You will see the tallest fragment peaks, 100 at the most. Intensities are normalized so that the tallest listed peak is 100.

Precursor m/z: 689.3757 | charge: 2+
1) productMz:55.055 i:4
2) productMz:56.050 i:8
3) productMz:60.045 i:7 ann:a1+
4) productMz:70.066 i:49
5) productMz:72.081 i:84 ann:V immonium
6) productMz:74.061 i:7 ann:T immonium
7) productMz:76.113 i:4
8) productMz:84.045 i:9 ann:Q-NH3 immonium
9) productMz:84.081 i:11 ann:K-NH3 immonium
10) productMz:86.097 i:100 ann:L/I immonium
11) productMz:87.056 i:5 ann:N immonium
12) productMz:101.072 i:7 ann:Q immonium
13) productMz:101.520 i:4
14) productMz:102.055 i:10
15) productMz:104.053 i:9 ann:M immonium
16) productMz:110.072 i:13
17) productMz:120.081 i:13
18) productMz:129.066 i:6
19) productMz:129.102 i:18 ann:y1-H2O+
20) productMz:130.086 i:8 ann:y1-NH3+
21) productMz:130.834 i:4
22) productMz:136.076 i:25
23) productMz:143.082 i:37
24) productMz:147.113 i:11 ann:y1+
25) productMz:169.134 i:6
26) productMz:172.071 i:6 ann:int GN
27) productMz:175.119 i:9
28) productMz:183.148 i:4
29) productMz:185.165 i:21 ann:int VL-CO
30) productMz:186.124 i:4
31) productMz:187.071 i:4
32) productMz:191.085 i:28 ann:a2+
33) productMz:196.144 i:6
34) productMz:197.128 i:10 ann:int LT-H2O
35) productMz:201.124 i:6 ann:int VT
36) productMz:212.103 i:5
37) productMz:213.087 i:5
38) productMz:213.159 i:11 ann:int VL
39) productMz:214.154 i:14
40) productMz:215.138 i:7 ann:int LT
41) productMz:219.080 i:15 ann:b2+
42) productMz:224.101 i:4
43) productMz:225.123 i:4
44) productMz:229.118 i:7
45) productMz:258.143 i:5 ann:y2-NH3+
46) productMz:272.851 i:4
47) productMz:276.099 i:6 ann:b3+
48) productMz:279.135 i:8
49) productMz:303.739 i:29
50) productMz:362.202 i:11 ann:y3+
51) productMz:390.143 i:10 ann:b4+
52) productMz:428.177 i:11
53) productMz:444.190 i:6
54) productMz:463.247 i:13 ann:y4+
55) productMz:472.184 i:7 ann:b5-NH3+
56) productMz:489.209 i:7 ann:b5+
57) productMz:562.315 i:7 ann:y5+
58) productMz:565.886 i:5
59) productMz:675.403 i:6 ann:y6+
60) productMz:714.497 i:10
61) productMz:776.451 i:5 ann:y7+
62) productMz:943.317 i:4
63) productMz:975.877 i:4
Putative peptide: SMGNVLTIVTSQK (prob. 0.99)
Mods: none
Elemental formula: C58H104N16O20S
Calculated mass: 1376.7334 Da
Explained intensity: 58%
Cleavages seen: 10 of 12
Organism: Fructobacillus tropaeoli
Precursor neutral mass: 1376.737 Da
Stretches of unproven order: S1-M2, S11-Q12

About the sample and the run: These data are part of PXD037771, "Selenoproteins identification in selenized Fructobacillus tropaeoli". The biological source of the sample is Fructobacillus tropaeoli. Sample conditions: strain: CRL 2034; material: cell-free extract; medium: MRSf; time: 24 h growth; extract: size-exclusion chromatography selenium peak fraction, trypsin digest. The digest was prepared with trypsin. Instrument: Q Exactive HF (fragmentation by HCD).